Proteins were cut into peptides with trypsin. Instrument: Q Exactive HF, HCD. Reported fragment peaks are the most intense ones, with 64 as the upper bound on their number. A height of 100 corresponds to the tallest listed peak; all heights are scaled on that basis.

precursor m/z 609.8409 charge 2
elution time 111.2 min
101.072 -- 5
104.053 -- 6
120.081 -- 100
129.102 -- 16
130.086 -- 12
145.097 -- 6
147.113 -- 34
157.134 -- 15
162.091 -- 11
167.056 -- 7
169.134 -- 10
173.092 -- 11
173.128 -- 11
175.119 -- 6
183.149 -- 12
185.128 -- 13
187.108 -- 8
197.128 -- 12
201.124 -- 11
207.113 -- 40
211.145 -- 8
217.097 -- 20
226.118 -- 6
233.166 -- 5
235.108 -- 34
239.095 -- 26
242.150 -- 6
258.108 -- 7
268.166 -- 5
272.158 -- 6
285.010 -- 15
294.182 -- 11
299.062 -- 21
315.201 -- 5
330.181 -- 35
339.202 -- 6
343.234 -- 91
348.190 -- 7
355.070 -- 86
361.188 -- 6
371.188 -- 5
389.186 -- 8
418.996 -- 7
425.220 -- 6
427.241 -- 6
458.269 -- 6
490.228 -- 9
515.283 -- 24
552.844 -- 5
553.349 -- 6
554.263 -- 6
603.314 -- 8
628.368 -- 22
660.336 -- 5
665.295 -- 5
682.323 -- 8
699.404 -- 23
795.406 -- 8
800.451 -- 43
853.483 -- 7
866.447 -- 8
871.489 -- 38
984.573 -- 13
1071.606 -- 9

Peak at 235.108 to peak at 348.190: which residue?
The gap equals 113.082 and corresponds to leucine or isoleucine (L/I), which has a residue mass of 113.084.

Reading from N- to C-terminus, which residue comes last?
That is lysine (K).

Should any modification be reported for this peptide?
No, none.

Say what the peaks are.
147.11 -> y1, 343.23 -> y3, 515.28 -> y5, 628.37 -> y6, 699.40 -> y7, 800.45 -> y8, 871.49 -> y9, 984.57 -> y10, 1071.61 -> y11, 235.11 -> b2, 348.19 -> b3, 129.10 -> y1-H2O, 130.09 -> y1-NH3, 853.48 -> y9-H2O, 427.24 -> y9-H2O 2+, 217.10 -> b2-H2O, 330.18 -> b3-H2O, 207.11 -> a2, 145.10 -> int AT-CO, 157.13 -> int LA-CO, 169.13 -> int PV-CO, 173.09 -> int AT, 173.13 -> int SL-CO, 185.13 -> int LA, 197.13 -> int PV, 201.12 -> int SL, 242.15 -> int ALG, 272.16 -> int SLA, 120.08 -> imm. F

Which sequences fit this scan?
- FSLATALGDPVK: 0.99

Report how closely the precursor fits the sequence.
Theoretical m/z 609.8401; mass error +1.4 ppm.

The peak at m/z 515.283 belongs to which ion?
At m/z 515.283 the ion is y5, which denotes the last 5 residues (GDPVK), charge 1+.